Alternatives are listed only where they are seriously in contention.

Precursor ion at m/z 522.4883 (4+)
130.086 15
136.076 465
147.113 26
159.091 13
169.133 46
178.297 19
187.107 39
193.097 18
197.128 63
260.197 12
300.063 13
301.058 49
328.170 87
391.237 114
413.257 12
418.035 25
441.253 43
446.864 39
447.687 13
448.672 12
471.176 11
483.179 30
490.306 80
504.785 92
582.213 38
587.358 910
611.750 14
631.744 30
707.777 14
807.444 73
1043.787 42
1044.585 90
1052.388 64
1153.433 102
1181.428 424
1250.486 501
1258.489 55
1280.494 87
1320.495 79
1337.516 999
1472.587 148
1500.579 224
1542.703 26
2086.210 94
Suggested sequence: DVDDGLQAAEEVGYPVMIK, carrying a calcium ion in place of two protons (+37.947 Da) at an undetermined site
Certainty: 90%
Alternative assignments: none
Species: Homo sapiens
Fragment assignments: 1337.52 [b13], 587.36 [y5], 136.08 [Y immonium], 1181.43 [b11], 1500.58 [b14], 1472.59 [a14], 391.24 [y3], 1153.43 [a11], 328.17 [int(PVM)], 1280.49 [b12], 490.31 [y4], 1320.50 [b13-NH3], 807.44 [y7], 1052.39 [b10], 197.13 [int(PV)], 169.13 [int(PV-CO)], 441.25 [int(PVMI)], 147.11 [y1], 130.09 [y1-NH3], 260.20 [y2]

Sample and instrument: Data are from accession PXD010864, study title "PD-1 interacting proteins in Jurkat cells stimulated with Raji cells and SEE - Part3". The sample under study is from Homo sapiens. enzyme=trypsin. Measurements were performed with Orbitrap Fusion Lumos as the instrument. Peaks come from MaxQuant's processed lists, in which most multiply charged fragments are given as 1+.